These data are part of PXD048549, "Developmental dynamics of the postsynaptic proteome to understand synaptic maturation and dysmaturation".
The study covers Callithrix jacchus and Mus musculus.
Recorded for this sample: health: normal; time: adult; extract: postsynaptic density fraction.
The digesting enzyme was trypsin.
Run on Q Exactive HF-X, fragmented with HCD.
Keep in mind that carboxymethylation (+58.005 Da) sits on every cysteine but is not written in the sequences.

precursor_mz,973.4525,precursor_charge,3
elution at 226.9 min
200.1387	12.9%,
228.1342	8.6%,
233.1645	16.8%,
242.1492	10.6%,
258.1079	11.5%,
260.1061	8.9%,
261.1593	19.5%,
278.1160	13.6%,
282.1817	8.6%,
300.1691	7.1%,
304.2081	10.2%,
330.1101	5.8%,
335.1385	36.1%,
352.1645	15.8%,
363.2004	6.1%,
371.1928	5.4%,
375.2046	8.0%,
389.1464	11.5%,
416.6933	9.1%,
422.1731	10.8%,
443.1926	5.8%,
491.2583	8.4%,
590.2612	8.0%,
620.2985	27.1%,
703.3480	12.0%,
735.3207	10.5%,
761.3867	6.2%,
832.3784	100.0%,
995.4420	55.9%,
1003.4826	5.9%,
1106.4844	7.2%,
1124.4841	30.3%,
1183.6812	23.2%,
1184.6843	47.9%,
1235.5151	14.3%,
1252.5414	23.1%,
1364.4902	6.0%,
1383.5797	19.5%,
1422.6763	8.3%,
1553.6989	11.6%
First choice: FLCPAIMSPSLFGLMQEYPDEQTSR (99%)
Modified residues: only the fixed ones; Error: +0.7 ppm; Share of listed intensity explained: 66%; Bonds covered: 15 of 24; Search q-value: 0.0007; Precursor neutral mass: 2917.336 Da; Order not shown by the fragments: F1-L2, P4-A5, M7-F12, T23-R25
Marked peaks: 363.20 -> y3; 491.26 -> y4; 620.30 -> y5; 735.32 -> y6; 832.38 -> y7; 416.69 -> y7^2; 995.44 -> y8; 1124.48 -> y9; 1252.54 -> y10; 1383.58 -> y11; 1553.70 -> y13; 261.16 -> b2; 422.17 -> b3; 590.26 -> b5; 703.35 -> b6; 1422.68 -> b13; 1235.52 -> y10-NH3; 233.16 -> a2; 258.11 -> internal QE; 260.11 -> internal MQ; 282.18 -> internal PAI; 330.11 -> internal CPA; 389.15 -> internal MQE; 443.19 -> internal LCPA